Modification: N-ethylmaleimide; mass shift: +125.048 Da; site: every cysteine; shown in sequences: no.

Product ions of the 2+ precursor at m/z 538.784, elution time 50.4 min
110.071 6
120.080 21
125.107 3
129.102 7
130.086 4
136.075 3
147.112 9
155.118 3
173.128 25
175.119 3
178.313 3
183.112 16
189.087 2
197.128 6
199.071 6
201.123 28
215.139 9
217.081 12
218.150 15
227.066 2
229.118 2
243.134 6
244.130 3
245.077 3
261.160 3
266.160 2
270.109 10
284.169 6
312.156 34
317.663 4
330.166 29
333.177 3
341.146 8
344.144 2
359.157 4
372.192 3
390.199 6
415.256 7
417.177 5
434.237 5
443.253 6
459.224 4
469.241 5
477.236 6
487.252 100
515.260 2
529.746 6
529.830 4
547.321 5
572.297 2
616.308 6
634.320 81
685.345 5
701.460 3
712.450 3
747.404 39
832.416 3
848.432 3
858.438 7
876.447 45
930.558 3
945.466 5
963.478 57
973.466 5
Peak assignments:
147.112	y1 +K
218.150	y2 +A
333.177	y3 +D
390.199	y4 +G
487.252	y5 +P
244.130	y5^2+
634.320	y6 +F
317.663	y6^2+
747.404	y7 +I
876.447	y8 +E
963.478	y9 +S
201.123	b2 +LS
330.166	b3 +E
443.253	b4 +I
129.102	y1-H2O
130.086	y1-NH3
372.192	y4-H2O
469.241	y5-H2O
616.308	y6-H2O
858.438	y8-H2O
945.466	y9-H2O
183.112	b2-H2O
312.156	b3-H2O
173.128	a2
415.256	a4
189.087	internal-SE-CO
199.071	internal-SE-H2O
215.139	internal-EI-CO
217.081	internal-SE
243.134	internal-EI
261.160	internal-IF
270.109	internal-PGD
341.146	internal-PGDA
417.177	internal-FPGD
477.236	internal-SEIF
120.080	Imm-F
Interpretation: LSEIFPGDAK
Est. probability: 0.99
Mods: none
Theoretical neutral mass: 1075.5550 Da
Matched intensity: 86%
Backbone bonds with an ion: 9 of 9
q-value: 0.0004
Observed mass: 1075.553 Da
Stretches of unproven order: none

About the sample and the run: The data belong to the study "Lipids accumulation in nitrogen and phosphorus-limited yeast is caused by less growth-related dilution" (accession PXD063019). The study covers Yarrowia lipolytica and Rhodotorula toruloides. Sample details: strain: IFO0880; material: cells; method: label-free data-dependent acquisition, Orbitrap Fusion Lumos. The digest was prepared with trypsin. Dissociation method: HCD.